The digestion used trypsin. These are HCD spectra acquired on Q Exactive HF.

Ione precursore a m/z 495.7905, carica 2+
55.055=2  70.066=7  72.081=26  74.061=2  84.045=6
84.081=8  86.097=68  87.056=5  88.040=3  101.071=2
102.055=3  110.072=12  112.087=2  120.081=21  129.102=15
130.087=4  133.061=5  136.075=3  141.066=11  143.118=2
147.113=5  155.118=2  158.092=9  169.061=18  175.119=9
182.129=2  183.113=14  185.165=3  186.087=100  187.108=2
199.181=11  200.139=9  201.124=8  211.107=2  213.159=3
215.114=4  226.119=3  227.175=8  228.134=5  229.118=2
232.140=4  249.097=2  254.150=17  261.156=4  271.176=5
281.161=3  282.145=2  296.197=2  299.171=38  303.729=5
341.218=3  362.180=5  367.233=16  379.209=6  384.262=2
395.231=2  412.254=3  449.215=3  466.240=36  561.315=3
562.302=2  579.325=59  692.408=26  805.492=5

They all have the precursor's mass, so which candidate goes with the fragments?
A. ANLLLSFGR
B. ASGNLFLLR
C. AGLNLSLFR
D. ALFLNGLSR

A

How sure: 0.99
Peak assignments: {"y1": 175.119, "y2": 232.140, "y3": 379.209, "y4": 466.240, "y5": 579.325, "y6": 692.408, "y7": 805.492, "b2": 186.087, "b3": 299.171, "b4": 412.254, "y2-NH3": 215.114, "y3-NH3": 362.180, "y4-NH3": 449.215, "y5-H2O": 561.315, "y5-NH3": 562.302, "b2-NH3": 169.061, "b3-H2O": 281.161, "b3-NH3": 282.145, "b4-NH3": 395.231, "a2": 158.092, "a3": 271.176, "a4": 384.262, "LS-H2O internal": 183.113, "LL-CO internal": 199.181, "NL-CO internal": 200.139, "LS internal": 201.124, "LL internal": 227.175, "NL internal": 228.134, "NLL internal": 341.218, "Imm-L/I": 86.097, "Imm-N": 87.056, "Imm-R-NH3": 112.087, "Imm-F": 120.081}